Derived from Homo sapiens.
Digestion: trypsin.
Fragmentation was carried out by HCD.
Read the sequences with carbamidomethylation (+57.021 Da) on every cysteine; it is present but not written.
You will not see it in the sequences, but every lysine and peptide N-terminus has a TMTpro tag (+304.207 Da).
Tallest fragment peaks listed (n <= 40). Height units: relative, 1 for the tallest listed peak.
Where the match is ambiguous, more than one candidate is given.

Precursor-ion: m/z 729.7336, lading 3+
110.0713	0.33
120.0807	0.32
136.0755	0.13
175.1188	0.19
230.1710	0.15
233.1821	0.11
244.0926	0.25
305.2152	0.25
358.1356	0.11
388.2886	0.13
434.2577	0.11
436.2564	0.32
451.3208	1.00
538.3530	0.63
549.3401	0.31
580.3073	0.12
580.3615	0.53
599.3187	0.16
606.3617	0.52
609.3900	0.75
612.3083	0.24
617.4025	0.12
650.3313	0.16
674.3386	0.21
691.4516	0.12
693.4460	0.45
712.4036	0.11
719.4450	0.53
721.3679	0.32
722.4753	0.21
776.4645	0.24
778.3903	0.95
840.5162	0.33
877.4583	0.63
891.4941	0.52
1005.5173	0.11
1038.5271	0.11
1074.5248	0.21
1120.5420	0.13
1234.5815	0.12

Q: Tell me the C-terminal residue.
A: That is lysine (K).

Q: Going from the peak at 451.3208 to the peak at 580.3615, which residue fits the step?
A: The residue matching the gap of 129.0407 is glutamate (E), residue mass 129.0426.

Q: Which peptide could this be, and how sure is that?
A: EESAGVQDNLFLEK
Probability correct: 0.99
Alternative assignments: none

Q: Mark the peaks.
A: {"451.3208": "y1", "778.3903": "b5", "877.4583": "b6", "580.3615": "y2", "693.4460": "y3", "840.5162": "y4", "721.3679": "b4", "120.0807": "imm(F)", "305.2152": "intact tag", "244.0926": "int. QD", "650.3313": "b3", "1120.5420": "b8", "1234.5815": "b9", "358.1356": "int. QDN", "1005.5173": "b7", "434.2577": "b1"}

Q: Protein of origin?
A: Nuclear factor NF-kappa-B p105 subunit (NFKB1, P19838), residues 491 to 504.

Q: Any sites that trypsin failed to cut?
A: No.

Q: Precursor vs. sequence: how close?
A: By calculation the m/z is 729.7311, which means an error of +3.4 ppm.